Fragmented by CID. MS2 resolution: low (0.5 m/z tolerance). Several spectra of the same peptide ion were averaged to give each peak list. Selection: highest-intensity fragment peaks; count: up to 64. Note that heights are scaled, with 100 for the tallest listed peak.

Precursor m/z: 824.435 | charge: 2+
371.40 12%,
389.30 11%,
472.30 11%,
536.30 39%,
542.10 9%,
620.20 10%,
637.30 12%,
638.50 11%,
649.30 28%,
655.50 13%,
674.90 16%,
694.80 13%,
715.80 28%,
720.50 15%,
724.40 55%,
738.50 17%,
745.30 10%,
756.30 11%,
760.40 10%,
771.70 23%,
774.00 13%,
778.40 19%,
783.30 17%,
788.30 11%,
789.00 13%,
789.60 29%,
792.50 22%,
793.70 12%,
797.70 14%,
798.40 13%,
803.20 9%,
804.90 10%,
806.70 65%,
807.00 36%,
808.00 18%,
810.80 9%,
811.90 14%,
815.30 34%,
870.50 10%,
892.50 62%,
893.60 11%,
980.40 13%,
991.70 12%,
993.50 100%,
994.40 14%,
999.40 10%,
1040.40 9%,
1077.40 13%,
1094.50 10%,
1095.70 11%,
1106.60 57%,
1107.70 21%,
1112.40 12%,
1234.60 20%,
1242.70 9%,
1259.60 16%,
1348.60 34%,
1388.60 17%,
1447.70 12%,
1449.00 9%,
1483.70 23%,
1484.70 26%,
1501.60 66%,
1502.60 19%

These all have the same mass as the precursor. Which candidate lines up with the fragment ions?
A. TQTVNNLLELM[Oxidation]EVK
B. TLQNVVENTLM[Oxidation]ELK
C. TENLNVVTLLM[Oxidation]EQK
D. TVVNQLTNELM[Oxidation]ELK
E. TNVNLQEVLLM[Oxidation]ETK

D, which is TVVNQLTNELM[Oxidation]ELK. Matched fragment ions of the b and y series: 3 for A, 11 for B, 2 for C, 22 for D and 5 for E.

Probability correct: 99%
Annotation:
- 389.30: y3
- 536.30: y4
- 637.30: b6-H2O
- 649.30: y5
- 655.50: b6
- 674.90: y11^2+
- 724.40: y12^2+
- 756.30: b7
- 760.40: y6-H2O
- 774.00: y13^2+
- 778.40: y6
- 815.30: precursor-H2O^2+
- 870.50: b8
- 892.50: y7
- 893.60: y7 M+1
- 993.50: y8
- 994.40: y8 M+1
- 999.40: b9
- 1094.50: b10-H2O
- 1106.60: y9
- 1107.70: y9 M+1
- 1234.60: y10
- 1259.60: b11
- 1348.60: y11
- 1388.60: b12
- 1447.70: y12
- 1483.70: b13-H2O
- 1484.70: b13-NH3
- 1501.60: b13
- 1502.60: b13 M+1